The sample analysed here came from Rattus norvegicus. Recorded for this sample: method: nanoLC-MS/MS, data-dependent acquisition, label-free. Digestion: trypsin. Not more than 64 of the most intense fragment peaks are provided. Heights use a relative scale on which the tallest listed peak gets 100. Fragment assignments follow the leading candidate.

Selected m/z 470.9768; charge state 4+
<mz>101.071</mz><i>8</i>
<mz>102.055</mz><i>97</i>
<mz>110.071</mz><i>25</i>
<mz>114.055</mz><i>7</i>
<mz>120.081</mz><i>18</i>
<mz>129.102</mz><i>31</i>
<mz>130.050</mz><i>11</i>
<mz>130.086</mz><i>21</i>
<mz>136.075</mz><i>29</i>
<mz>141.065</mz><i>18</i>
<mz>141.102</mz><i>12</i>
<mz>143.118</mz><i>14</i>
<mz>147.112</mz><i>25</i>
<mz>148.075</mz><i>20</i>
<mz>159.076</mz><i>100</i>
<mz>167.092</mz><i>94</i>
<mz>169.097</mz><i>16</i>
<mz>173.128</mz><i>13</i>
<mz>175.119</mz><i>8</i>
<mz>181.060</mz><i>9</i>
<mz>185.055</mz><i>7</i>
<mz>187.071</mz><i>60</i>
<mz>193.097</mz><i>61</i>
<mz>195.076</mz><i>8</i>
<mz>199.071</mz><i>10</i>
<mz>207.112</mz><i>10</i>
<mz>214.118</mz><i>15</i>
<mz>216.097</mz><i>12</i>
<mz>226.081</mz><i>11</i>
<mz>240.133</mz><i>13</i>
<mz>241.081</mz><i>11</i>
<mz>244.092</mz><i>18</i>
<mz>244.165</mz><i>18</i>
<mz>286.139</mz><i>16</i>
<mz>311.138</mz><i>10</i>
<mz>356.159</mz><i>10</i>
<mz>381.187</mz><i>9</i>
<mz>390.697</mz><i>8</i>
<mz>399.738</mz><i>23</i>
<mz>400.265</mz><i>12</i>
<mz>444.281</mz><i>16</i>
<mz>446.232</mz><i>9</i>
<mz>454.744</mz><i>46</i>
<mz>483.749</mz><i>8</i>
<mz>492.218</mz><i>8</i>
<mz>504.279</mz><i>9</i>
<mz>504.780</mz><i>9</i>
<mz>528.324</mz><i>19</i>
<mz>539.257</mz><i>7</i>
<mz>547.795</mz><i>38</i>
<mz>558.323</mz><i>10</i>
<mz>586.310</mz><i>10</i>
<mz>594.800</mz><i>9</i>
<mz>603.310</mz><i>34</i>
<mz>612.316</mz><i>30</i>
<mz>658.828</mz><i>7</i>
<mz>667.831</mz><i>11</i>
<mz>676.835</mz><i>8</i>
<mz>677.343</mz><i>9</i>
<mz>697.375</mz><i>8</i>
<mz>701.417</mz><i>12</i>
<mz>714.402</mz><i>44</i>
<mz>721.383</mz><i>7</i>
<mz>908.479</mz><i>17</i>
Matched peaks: 147.112 (y1 +K), 244.165 (y2 +P), 400.265 (y3 +R), 528.324 (y4 +Q), 714.402 (y5 +W), 908.479 (y6 +H[Carbamidomethyl]), 454.744 (y6^2), 504.279 (y7^2 +V), 547.795 (y8^2 +S), 612.316 (y9^2 +E), 676.835 (y10^2 +E), 187.071 (b2 +DA), 286.139 (b3 +V), 129.102 (y1-18), 130.086 (y1-17), 697.375 (y5-17), 446.232 (y6-17^2), 603.310 (y9-18^2), 667.831 (y10-18^2), 159.076 (a2), 214.118 (int. VN), 216.097 (int. NE-28), 226.081 (int. NE-18), 244.092 (int. NE), 381.187 (int. SVH[Carbamidomethyl]), 101.071 (immonium Q), 102.055 (immonium E), 110.071 (immonium H), 504.780 (y7^2 iso1), 677.343 (y10^2 iso1)
Peptide call: DAVNEEESVH[Carbamidomethyl]WQRPK
Match probability: 90%
Other possibilities: none in contention
Chemical formula: C80H121N25O28; Error: -1.7 ppm; Matched intensity: 59%; Bonds covered: 12 of 14; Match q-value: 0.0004; Measured neutral mass: 1879.878 Da; Residues whose order the peaks leave open: D1-A2, N4-E5